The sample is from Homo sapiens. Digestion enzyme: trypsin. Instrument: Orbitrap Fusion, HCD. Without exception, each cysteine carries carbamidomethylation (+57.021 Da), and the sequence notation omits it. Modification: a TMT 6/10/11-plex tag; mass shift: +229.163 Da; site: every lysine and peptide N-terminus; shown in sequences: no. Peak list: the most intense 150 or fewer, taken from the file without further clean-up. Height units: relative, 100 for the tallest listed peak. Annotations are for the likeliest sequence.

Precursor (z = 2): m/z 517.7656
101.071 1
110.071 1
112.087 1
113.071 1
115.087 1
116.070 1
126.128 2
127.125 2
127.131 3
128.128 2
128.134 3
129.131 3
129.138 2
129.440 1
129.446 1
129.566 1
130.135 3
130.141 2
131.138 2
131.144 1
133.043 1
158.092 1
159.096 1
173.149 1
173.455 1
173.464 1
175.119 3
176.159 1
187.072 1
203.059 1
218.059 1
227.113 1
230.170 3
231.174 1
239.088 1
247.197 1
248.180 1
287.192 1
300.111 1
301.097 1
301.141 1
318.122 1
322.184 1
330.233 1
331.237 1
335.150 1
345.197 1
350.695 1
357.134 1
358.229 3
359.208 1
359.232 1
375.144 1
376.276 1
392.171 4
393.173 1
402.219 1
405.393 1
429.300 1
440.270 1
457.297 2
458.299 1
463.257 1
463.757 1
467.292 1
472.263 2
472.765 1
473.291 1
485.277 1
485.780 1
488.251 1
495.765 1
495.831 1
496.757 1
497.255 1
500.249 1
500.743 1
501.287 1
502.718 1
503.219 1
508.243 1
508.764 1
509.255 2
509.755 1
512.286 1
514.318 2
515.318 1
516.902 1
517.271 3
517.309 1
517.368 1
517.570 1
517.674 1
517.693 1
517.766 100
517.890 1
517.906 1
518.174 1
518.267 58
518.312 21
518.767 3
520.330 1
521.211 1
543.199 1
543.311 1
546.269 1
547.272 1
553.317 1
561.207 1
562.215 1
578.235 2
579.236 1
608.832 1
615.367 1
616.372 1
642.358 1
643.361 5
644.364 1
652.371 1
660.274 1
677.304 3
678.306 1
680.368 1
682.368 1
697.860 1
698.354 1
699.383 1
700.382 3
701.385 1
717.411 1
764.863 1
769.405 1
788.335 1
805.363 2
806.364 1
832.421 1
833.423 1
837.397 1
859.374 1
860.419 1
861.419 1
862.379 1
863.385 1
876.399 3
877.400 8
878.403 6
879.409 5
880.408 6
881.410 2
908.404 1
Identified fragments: y1 = 175.119, y2 = 335.150, y3 = 392.171, y4 = 521.211, y5 = 578.235, y6 = 677.304, b1 = 358.229, b2 = 457.297, b3 = 514.318, b4 = 643.361, b5 = 700.382, b6 = 860.419, y1-NH3 = 158.092, y2-NH3 = 318.122, y3-NH3 = 375.144, y5-NH3 = 561.207, y6-NH3 = 660.274, b2-NH3 = 440.270, b5-H2O = 682.368, a1 = 330.233, a2 = 429.300, a4 = 615.367, a6 = 832.421, precursor-H2O++ = 508.764, precursor-NH3++ = 509.255, precursor++ = 517.766, int(GE) = 187.072, int(GC) = 218.059, Imm-Q = 101.071, Imm-R-NH3 = 112.087, Imm-C(cam) = 133.043, tag ion = 230.170, reporter = 126.128, reporter = 127.125, reporter = 127.131, reporter = 128.128, reporter = 128.134, reporter = 129.131, reporter = 129.138, reporter = 130.135, reporter = 130.141, reporter = 131.138, reporter = 131.144, y1-NH3 isotope = 159.096, tag ion isotope = 231.174, a1 isotope = 331.237, b1 isotope = 359.232, y3 isotope = 393.173, b2 isotope = 458.299, precursor-NH3++ isotope = 509.755, b3 isotope = 515.318, y5-NH3 isotope = 562.215, y5 isotope = 579.236, a4 isotope = 616.372, b4 isotope = 644.364, y6 isotope = 678.306, b5 isotope = 701.385, a6 isotope = 833.423, b6 isotope = 861.419
Match: QVGEGCR [0.99]
Mods: only the fixed ones
Formula: C38[13C]4H72N13[15N]O14S
Theoretical neutral mass: 1033.5178 Da
Share of listed intensity explained: 55%
Protein's organism: Homo sapiens
Measured neutral mass: 1033.517 Da
Residues whose order the peaks leave open: none